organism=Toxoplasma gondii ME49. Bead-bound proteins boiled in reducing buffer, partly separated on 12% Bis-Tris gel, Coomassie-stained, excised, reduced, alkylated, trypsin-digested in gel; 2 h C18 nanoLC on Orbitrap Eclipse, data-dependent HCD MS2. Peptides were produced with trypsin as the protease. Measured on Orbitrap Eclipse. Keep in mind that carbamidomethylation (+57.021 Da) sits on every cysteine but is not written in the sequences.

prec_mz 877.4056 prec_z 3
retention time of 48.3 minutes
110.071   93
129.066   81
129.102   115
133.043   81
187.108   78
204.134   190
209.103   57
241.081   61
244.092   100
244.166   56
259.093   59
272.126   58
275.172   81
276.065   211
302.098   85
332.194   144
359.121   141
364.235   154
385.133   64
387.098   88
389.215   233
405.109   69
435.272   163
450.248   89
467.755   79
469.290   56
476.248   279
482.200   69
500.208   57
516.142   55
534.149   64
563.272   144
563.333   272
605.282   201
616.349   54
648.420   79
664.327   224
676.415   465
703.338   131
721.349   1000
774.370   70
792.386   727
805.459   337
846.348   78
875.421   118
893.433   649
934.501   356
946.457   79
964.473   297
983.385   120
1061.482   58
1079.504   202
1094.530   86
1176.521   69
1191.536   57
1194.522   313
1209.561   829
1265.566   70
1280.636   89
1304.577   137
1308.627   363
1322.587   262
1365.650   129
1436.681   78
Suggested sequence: LLHAQIEECDVGADDATAGTSSGGAGK
Posterior probability: 99%
Molecular formula: C106H172N32O44S; Intensity explained: 93%; Bonds covered: 22 of 26; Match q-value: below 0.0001; Protein: RNA pseudouridine synthase superfamily protein (TGME49_306660, S8EVM2); Location: 3328-3354; Taxon: Toxoplasma gondii; Observed mass: 2629.195 Da
Fragment matches: {"H immonium": 110.071, "internal GA": 129.066, "y1-H2O": 129.102, "C(cam) immonium": 133.043, "y2-NH3": 187.108, "y2": 204.134, "internal HA": 209.103, "internal EE-H2O": 241.081, "internal GAD": 244.092, "internal EE": 259.093, "internal DVG": 272.126, "y3": 275.172, "internal CD": 276.065, "internal ADD": 302.098, "y4": 332.194, "internal GADD": 359.121, "b3": 364.235, "internal ECD-H2O": 387.098, "y5": 389.215, "internal ECD": 405.109, "b4": 435.272, "internal LHAQ": 450.248, "b8 2+": 467.755, "y6": 476.248, "internal EECD": 534.149, "b5": 563.333, "b10 2+": 605.282, "a6": 648.420, "y8": 664.327, "b6": 676.415, "y9-H2O": 703.338, "y9": 721.349, "y10-H2O": 774.370, "y10": 792.386, "b7": 805.459, "y11-H2O": 875.421, "y11": 893.433, "b8": 934.501, "y12-H2O": 946.457, "y12": 964.473, "y13-H2O": 1061.482, "y13": 1079.504, "b9": 1094.530, "y14-H2O": 1176.521, "y14": 1194.522, "b10": 1209.561, "y15": 1265.566, "a11": 1280.636, "y16-H2O": 1304.577, "b11": 1308.627, "y16": 1322.587, "b12": 1365.650, "b13": 1436.681}